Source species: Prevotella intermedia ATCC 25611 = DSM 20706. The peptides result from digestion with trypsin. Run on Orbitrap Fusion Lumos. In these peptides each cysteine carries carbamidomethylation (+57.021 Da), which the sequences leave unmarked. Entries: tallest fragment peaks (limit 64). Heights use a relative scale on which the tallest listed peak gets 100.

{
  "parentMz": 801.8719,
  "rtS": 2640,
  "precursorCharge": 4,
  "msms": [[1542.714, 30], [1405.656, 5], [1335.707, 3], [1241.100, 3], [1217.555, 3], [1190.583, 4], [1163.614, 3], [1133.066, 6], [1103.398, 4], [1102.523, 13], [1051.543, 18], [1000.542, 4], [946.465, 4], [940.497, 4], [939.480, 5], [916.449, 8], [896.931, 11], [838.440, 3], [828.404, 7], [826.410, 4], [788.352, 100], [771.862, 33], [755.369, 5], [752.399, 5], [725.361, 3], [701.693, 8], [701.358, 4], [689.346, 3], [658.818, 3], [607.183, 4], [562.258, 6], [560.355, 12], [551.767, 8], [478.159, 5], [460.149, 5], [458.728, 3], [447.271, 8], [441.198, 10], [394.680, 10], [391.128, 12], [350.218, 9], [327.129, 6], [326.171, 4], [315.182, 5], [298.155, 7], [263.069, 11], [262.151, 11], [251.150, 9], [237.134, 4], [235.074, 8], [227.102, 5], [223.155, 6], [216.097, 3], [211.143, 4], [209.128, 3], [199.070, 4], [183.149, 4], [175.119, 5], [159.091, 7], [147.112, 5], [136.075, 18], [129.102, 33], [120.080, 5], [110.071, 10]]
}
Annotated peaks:
175.119 → y1 +R
262.151 → y2 +S
562.258 → y5 +NGE
788.352 → y7 +PE
394.680 → y7²⁺
916.449 → y8 +K
458.728 → y8²⁺
1102.523 → y9 +W
551.767 → y9²⁺
1217.555 → y10 +D
658.818 → y11²⁺ +V
1542.714 → y13 +PE
771.862 → y13²⁺
828.404 → y14²⁺ +I
896.931 → y15²⁺ +H
946.465 → y16²⁺ +V
1051.543 → y18²⁺ +PL
701.358 → y18³⁺
1133.066 → y19²⁺ +Y
1190.583 → y20²⁺ +D
1241.100 → y21²⁺ +T
263.069 → b2 +M[Oxidation]D
391.128 → b3 +Q
478.159 → b4 +S
1103.398 → b9
216.097 → y4-NH3²⁺
199.070 → b2-CH4SO
327.129 → b3-CH4SO
460.149 → b4-H2O
607.183 → b5-H2O
235.074 → a2
183.149 → internal PL-CO
211.143 → internal PL
223.155 → internal HI-CO
227.102 → internal PE
237.134 → internal VH
251.150 → internal HI
315.182 → internal WK
326.171 → internal PEV
350.218 → internal LVH
441.198 → internal PEVD
447.271 → internal PLVH
560.355 → internal PLVHI
755.369 → internal PEVDWK
110.071 → imm. H
136.075 → imm. Y
159.091 → imm. W
701.693 → y18³⁺ isotope
ID: M[Oxidation]DQSM[Oxidation]VTDYPLVHIPEVDWKPENGESR (very high)
Chemical formula: C138H210N36O48S2 | Theoretical neutral mass: 3203.4540 Da | Mass error: +1.4 ppm | Share of listed intensity explained: 83% | Bonds covered: 19 of 26 | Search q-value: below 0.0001 | Precursor neutral mass: 3203.458 Da